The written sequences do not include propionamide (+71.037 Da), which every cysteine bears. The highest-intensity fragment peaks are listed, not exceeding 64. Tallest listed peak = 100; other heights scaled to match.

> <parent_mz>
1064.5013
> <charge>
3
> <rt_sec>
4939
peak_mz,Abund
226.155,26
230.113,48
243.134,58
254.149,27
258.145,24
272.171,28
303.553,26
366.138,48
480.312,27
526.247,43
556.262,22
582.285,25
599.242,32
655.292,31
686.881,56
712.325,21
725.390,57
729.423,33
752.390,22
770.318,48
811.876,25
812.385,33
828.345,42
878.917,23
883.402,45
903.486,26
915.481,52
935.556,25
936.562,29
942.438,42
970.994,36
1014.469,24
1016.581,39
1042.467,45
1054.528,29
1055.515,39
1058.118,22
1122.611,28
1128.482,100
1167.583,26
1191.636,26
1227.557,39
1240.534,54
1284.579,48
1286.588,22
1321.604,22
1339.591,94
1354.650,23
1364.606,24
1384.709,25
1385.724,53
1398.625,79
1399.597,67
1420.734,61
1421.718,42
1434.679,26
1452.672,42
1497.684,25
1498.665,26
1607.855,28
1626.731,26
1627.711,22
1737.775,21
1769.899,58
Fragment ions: 526.247 y4; 655.292 y5 +E; 770.318 y6 +D; 883.402 y7 +L; 1128.482 y9 +NM; 1227.557 y10 +V; 1284.579 y11 +G; 1398.625 y12 +N; 1497.684 y13 +V; 1626.731 y14 +E; 582.285 b7; 752.390 b9 +GL; 1240.534 b13; 1339.591 b14 +V; 1452.672 b15 +I; 258.145 y2-H2O; 1321.604 b14-H2O; 1434.679 b15-H2O
Sequences that fit: {"GGPADLAGLEDEDVIIEVNGVNMLDESYEK": 0.99}
Calculated mass: 3190.4864 Da; Precursor error: -1.3 ppm; Share of listed intensity explained: 33%; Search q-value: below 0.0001; Protein: Na(+)/H(+) exchange regulatory cofactor NHE-RF3 (PDZK1, Q3T0X8); Protein positions: 408-437; Residues whose order the peaks leave open: G1-A7, G8-L9, E10-D13, N22-M23, S27-K30

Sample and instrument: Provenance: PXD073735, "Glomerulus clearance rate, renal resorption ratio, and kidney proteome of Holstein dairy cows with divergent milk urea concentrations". The sample was sourced from Bos taurus. Sample conditions: strain: German Holstein; material: kidney cortex and medulla; medium: total mixed ration, 15% crude protein. Digestion: trypsin. The instrument in this experiment was Q Exactive HF.